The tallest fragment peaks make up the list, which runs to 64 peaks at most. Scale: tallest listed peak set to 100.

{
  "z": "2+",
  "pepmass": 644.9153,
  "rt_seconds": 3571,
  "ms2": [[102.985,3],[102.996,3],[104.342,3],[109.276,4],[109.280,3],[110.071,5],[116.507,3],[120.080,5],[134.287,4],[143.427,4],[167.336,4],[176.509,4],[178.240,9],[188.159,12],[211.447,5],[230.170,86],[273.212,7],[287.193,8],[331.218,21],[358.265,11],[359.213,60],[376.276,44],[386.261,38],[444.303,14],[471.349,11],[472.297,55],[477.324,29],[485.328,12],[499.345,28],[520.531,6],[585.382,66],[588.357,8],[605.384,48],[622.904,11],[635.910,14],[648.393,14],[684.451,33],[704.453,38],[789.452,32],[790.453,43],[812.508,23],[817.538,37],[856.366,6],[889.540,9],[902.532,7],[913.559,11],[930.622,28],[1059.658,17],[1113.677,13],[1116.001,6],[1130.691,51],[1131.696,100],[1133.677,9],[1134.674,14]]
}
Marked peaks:
376.276 y(1) +K[TMT6plex]
477.324 y(2) +T
605.384 y(3) +Q
704.453 y(4) +V
817.538 y(5) +L
930.622 y(6) +I
359.213 b(1) +[TMT6plex]-E
472.297 b(2) +I
585.382 b(3) +L
684.451 b(4) +V
812.508 b(5) +Q
913.559 b(6) +T
358.265 y(1)-H2O
588.357 y(3)-NH3
331.218 a(1)
444.303 a(2)
635.910 precursor-H2O(2+)
230.170 intact tag
Likeliest peptide: [TMT6plex]-EILVQTK[TMT6plex]
How sure: 95%
Other contenders: none
Mods: a TMT 6/10/11-plex tag on the N-terminus and a TMT 6/10/11-plex tag on K7; Theoretical neutral mass: 1287.8168 Da; Error: -0.6 ppm; Bonds covered: 6 of 6; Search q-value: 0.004; Residues the ladder does not order: none

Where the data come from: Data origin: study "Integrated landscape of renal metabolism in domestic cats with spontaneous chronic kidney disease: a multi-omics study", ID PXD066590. The sample was obtained from Felis catus. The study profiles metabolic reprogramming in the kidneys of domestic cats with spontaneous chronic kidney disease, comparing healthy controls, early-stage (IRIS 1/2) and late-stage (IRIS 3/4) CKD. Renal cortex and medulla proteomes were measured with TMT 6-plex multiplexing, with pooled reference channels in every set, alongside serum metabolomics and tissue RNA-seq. Enzyme used for proteolysis: trypsin. The peptides were measured on Orbitrap Fusion Lumos.